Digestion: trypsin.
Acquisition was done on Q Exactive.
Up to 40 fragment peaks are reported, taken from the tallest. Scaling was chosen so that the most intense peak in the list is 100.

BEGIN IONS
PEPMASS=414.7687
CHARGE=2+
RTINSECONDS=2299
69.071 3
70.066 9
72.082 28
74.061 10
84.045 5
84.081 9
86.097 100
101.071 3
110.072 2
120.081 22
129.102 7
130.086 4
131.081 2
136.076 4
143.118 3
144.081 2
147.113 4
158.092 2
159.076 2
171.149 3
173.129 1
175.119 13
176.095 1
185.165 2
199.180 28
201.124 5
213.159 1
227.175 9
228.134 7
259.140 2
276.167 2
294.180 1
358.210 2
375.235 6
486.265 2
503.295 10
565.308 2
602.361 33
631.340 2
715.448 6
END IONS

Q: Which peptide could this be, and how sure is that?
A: {"IIVQVTR": "99%"}

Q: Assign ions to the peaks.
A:
72.082 → imm. V
74.061 → imm. T
84.045 → imm. Q-17
86.097 → imm. L/I
101.071 → imm. Q
158.092 → y1-17
173.129 → int(VT-28)
175.119 → y1
185.165 → int(IV-28)
199.180 → a2
201.124 → int(VT)
213.159 → int(IV)
227.175 → b2
228.134 → int(VQ)
259.140 → y2-17
276.167 → y2
358.210 → y3-17
375.235 → y3
486.265 → y4-17
503.295 → y4
602.361 → y5
715.448 → y6

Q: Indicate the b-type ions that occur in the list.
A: b2.

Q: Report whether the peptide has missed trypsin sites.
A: No, none.

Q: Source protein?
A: Calcium-transporting ATPase 4, plasma membrane-type (ACA4, O22218), residues 233 to 239; number of other genes with the same peptide: 6.